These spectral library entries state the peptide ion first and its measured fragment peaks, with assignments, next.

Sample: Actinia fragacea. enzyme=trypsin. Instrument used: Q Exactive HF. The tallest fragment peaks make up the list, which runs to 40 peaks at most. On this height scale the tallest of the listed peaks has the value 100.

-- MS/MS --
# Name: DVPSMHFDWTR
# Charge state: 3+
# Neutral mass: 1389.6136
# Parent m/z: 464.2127
104.053 | 7.76 <imm M>; 110.071 | 22.61 <imm H>; 120.081 | 27.73 <imm F>
127.086 | 9.48; 129.102 | 8.72; 130.086 | 4.18
136.075 | 4.64; 142.086 | 12.31; 143.081 | 3.82
147.112 | 8.13; 157.097 | 6.98 <int. PS-CO>; 159.091 | 4.86 <imm W>
167.081 | 5.94 <int. PS-H2O>; 169.096 | 4.65; 175.118 | 10.89 <y1>
179.048 | 9.57; 185.091 | 11.69 <int. PS>; 187.107 | 100.00 <a2>
207.112 | 13.15; 215.102 | 9.05 <b2>; 235.107 | 4.15
269.106 | 4.77 <int. MH>; 356.138 | 4.74 <int. SMH>; 392.845 | 9.00 <y9 3+>
425.194 | 5.20; 431.202 | 27.20 <y6 2+>; 453.189 | 4.98 <int. PSMH>
455.777 | 8.04; 462.244 | 20.10 <y3>; 496.722 | 5.36 <y7 2+>
503.296 | 4.32; 540.238 | 17.21 <y8 2+>; 577.271 | 14.56 <y4>
588.764 | 17.76 <y9 2+>; 666.316 | 4.32; 692.361 | 4.50
724.338 | 30.37 <y5>; 861.397 | 21.08 <y6>; 992.434 | 6.82 <y7>
1079.470 | 8.61 <y8>
Confidence in the match: 99%